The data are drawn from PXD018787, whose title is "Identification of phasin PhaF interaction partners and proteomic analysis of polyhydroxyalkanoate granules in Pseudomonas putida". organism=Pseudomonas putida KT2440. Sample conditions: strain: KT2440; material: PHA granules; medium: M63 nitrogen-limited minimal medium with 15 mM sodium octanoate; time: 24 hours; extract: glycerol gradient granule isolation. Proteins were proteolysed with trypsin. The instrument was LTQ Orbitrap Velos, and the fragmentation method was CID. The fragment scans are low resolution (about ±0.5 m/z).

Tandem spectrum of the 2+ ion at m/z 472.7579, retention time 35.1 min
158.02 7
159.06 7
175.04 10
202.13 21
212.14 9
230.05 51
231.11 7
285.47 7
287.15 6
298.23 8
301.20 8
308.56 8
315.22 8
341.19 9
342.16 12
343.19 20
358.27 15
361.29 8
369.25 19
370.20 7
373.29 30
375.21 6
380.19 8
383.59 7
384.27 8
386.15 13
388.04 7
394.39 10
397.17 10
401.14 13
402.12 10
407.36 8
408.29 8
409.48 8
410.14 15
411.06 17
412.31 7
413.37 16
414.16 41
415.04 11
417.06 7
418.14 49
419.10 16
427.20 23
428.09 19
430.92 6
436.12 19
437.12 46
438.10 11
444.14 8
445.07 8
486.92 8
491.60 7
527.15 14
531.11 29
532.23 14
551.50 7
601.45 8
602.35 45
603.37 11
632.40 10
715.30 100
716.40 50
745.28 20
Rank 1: (+57.02)-TALALGADR, probability 0.85
Modified residues: carbamidomethylation on the N-terminus; Molecular formula: C39H69N13O14; Monoisotopic mass: 943.5087 Da; Precursor mass error: -7.9 ppm; Intensity explained: 52%; Protein match: Electron transfer flavoprotein subunit beta (etfB, Q88F96); Residues: 74-82; Taxon: Pseudomonas putida; Observed mass: 943.501 Da
Peak annotations: y7 = 715.30 | b2 = 230.05 | y7 isotope = 716.40 | y4 = 418.14 | y6 = 602.35 | b4 = 414.16 | y5 = 531.11 | a2 = 202.13 | b3 = 343.19 | y4 isotope = 419.10 | y7(2+) = 358.27 | b5 = 527.15 | y4-17 = 401.14 | b4 isotope = 415.04 | y6 isotope = 603.37 | y1 = 175.04 | b2-18 = 212.14 | a3 = 315.22 | y3 = 361.29 | b1 = 159.06 | y1-17 = 158.02